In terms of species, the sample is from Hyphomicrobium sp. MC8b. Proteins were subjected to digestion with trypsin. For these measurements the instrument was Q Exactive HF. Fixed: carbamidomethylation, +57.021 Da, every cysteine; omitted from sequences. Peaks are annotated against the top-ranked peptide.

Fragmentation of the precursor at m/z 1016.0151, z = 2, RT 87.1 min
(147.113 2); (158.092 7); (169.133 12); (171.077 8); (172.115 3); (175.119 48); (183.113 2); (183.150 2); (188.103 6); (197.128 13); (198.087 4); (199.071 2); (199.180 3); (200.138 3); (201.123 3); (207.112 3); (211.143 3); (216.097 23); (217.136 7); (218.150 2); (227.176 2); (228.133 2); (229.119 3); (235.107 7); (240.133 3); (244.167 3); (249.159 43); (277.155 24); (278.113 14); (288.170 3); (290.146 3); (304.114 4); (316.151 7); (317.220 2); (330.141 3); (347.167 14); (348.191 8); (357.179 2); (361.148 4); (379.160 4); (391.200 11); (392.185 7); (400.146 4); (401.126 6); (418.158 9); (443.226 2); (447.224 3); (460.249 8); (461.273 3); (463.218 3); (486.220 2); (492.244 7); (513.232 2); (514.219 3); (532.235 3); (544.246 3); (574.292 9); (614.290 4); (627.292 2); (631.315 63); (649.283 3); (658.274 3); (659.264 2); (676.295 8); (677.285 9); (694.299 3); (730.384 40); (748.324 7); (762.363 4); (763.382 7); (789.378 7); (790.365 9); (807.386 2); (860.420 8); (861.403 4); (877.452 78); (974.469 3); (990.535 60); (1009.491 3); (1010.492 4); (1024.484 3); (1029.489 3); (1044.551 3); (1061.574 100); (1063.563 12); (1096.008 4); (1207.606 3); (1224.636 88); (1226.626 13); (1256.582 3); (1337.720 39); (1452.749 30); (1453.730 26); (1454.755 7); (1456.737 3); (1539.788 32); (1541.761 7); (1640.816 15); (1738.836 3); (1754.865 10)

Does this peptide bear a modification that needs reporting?
Nope.

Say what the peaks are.
175.119 y1+ | 290.146 y2+ | 347.167 y3+ | 460.249 y4+ | 574.292 y5+ | 631.315 y6+ | 730.384 y7+ | 877.452 y8+ | 990.535 y9+ | 1061.574 y10+ | 1224.636 y11+ | 1337.720 y12+ | 1452.749 y13+ | 1539.788 y14+ | 1640.816 y15+ | 1754.865 y16+ | 277.155 b2+ | 391.200 b3+ | 492.244 b4+ | 694.299 b6+ | 807.386 b7+ | 158.092 y1-NH3+ | 330.141 y3-NH3+ | 443.226 y4-NH3+ | 614.290 y6-NH3+ | 860.420 y8-NH3+ | 1044.551 y10-NH3+ | 1207.606 y11-NH3+ | 676.295 b6-H2O+ | 789.378 b7-H2O+ | 790.365 b7-NH3+ | 249.159 a2+ | 188.103 int(NT-CO) | 198.087 int(NT-H2O) | 200.138 int(NL-CO) | 201.123 int(DL-CO) | 207.112 int(YA-CO) | 216.097 int(NT) | 228.133 int(NL) | 229.119 int(DL) | 235.107 int(YA) | 278.113 int(YN) | 304.114 int(TSD) | 316.151 int(SDL) | 348.191 int(LYA) | 361.148 int(YNT-H2O) | 379.160 int(YNT) | 418.158 int(NTSD) | 461.273 int(LYAL) | 463.218 int(DLYA)

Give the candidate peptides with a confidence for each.
LYNTSDLYALFVGNLGDR (99%)

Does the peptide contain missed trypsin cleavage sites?
Count: 0.